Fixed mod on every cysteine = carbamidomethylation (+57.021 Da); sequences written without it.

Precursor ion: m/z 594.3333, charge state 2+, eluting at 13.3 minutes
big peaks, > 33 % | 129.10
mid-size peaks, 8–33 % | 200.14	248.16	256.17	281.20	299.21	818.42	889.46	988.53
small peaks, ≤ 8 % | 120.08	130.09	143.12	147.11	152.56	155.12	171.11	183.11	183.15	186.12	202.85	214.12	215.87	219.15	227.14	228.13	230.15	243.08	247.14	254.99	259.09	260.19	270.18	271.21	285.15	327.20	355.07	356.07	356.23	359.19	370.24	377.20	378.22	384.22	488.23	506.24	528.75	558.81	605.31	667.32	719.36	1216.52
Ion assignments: 129.10 (y1-18), 200.14 (b2), 889.46 (y8), 988.53 (y9), 299.21 (b3), 248.16 (y2), 281.20 (b3-18), 818.42 (y7), 147.11 (y1), 719.36 (y6), 130.09 (y1-17), 384.22 (internal-VAVN), 506.24 (y4), 285.15 (internal-AVN), 214.12 (internal-VN), 558.81 (y10^2), 488.23 (y4-18), 377.20 (y3), 359.19 (y3-18), 183.11 (b2-17), 143.12 (internal-VA-28), 605.31 (y5), 171.11 (internal-VA), 230.15 (y2-18), 370.24 (b4), 270.18 (internal-VAV), 271.21 (a3), 186.12 (internal-VN-28), 259.09 (internal-EE)
Interpretation: AKVAVNVEETK (confident)
Molecular formula: C51H90N14O18
Calculated mass: 1186.6558 Da
Share of listed intensity explained: 85%
Cleavages seen: 10 of 10
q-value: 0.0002
Measured neutral mass: 1186.652 Da
Order taken from the database: none

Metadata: The sample was sourced from Salmo salar. Recorded for this sample: material: blood serum. Cleaved with trypsin. Fragment spectra were generated by HCD and measured on Q Exactive.